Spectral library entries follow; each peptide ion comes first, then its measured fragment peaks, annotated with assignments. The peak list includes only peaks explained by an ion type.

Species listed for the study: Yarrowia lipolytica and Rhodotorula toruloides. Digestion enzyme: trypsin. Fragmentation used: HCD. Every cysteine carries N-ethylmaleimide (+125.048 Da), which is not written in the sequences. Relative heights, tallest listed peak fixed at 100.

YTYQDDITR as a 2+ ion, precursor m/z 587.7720
136.076 65 Y immonium
175.119 6 y(1)
229.118 3 DI internal
237.124 48 a(2)
247.108 10 b(2)-H2O
265.119 24 b(2)
276.167 6 y(2)
292.129 8 YQ internal
374.185 3 y(6)^2
389.251 8 y(3)
410.172 7 b(3)-H2O
447.204 5 y(7)-NH3^2
455.718 17 y(7)^2
504.278 11 y(4)
506.241 3 y(8)^2
578.769 6 precursor-H2O^2
619.306 39 y(5)
729.356 4 y(6)-H2O
730.338 10 y(6)-NH3
747.364 48 y(6)
893.406 2 y(7)-NH3
910.427 100 y(7)
993.464 3 y(8)-H2O
1011.474 32 y(8)
Probability correct: 0.99